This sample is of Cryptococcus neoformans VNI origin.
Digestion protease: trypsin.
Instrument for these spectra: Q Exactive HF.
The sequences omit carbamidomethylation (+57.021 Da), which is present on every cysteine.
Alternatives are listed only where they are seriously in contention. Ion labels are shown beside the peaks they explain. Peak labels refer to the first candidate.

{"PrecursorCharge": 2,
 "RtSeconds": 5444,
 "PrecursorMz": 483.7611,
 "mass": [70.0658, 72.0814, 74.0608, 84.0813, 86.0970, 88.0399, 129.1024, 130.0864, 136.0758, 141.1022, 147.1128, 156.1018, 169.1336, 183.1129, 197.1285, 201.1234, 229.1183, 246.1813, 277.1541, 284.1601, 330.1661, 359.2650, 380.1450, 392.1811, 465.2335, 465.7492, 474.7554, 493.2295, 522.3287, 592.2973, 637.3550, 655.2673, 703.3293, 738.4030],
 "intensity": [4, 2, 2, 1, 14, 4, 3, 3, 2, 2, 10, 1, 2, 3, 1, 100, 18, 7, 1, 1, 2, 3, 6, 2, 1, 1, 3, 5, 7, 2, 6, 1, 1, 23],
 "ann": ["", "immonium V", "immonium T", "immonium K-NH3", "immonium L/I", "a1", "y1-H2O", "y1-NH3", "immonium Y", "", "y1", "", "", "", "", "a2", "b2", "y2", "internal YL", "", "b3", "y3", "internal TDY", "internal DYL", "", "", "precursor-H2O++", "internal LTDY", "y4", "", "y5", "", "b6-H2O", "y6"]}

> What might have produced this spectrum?
1) DLTDYLVK, almost certain